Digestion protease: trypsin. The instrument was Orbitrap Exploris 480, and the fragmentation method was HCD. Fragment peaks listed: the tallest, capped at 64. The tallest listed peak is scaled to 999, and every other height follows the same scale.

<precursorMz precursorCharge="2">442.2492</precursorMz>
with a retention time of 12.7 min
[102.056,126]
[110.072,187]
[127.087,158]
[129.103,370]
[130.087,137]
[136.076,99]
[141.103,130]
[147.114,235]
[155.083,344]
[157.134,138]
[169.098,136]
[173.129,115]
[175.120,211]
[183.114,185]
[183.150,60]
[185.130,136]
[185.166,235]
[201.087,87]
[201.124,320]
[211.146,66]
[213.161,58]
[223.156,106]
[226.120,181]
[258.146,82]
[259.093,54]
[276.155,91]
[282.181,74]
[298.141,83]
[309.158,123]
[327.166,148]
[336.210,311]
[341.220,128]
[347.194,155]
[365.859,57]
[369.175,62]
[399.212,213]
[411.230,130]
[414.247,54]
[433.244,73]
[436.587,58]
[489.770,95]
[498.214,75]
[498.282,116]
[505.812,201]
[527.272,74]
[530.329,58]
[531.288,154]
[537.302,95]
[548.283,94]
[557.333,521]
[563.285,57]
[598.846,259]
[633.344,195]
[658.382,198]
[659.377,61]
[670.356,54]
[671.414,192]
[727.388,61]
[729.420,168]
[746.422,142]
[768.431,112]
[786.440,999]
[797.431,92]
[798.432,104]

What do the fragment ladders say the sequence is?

The neutral mass of the precursor (m/z 442.2492, 2+) is 882.484 Da.

Series: y; read from: C-terminus; start: water plus a proton (19.018):
y1 147.114: +128.096 = K
y2 276.155: +129.041 = E
y3 347.194: +71.039 = A
y5 557.333: +210.139 = a gap consistent with L/I + P
y6 658.382: +101.049 = T
y7 729.420: +71.038 = A
y8 786.440: +57.020 = G
MH+ - last y ion: 97.05 = P

b series | from N-terminus | start H+ (1.007):
b2 155.083: +154.076 = a gap consistent with G + P
b3 226.120: +71.037 = A
b4 327.166: +101.046 = T
b6 537.302: +210.136 = a gap consistent with L/I + P
(MH+ - H2O) less the final b ion: 328.18 = a stretch that the mass alone does not identify

The steps fix PGAT<210.136>AEK, where a mass stands for residues that they leave open.

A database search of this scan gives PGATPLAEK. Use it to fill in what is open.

Gap 210.136 -> PL (210.137)
The whole peptide comes to 882.481 Da, against 882.484 measured.

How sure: firm, 99%
Assignments: 147.11: y1; 276.16: y2; 347.19: y3; 557.33: y5; 658.38: y6; 729.42: y7; 786.44: y8; 155.08: b2; 226.12: b3; 327.17: b4; 537.30: b6; 129.10: y1-H2O; 130.09: y1-NH3; 258.15: y2-H2O; 768.43: y8-H2O; 309.16: b4-H2O; 127.09: a2; 433.24: prec-H2O++; 282.18: internal PLA; 411.23: internal PLAE; 102.06: imm. E